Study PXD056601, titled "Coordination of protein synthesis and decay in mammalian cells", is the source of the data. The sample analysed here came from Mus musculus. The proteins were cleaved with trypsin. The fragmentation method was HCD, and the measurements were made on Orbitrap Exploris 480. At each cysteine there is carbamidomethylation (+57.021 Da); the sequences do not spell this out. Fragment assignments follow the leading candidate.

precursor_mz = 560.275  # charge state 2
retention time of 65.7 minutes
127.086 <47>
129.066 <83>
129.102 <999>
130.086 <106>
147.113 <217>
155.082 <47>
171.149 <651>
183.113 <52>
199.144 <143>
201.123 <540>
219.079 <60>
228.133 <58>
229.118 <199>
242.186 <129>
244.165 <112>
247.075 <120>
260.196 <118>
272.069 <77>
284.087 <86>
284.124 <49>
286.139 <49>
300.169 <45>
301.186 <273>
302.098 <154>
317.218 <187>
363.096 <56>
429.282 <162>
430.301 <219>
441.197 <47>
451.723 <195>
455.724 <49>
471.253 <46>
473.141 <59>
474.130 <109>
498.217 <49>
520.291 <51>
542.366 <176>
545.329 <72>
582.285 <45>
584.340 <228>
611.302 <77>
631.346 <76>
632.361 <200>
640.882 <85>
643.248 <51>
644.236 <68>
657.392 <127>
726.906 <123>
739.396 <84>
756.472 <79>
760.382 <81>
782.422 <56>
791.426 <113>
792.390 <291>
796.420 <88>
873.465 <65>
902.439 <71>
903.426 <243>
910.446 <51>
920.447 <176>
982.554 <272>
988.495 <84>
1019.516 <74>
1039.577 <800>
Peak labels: y1 147.11 | y2 260.20 | y5 631.35 | y6 760.38 | y7 873.47 | y8 988.50 | b2 247.08 | y1-H2O 129.10 | y1-NH3 130.09 | y2-H2O 242.19 | a2 219.08
Best match: MDLEDQQIK
Match probability: 90%
Not ruled out: none close
Formula: C46H78N12O18S
Calculated monoisotopic mass: 1118.5278 Da
Bond coverage: 6 of 8
Measured neutral mass: 1118.535 Da
Residues whose order the peaks leave open: D5-Q7
Probably co-isolated: VVQCSDLGLK (2+, m/z 559.80): b2 199.14 | y3 317.22 | y4 430.30 | y5 545.33 | y6 632.36 | y7 792.39 | y8 920.45 | y9 1019.52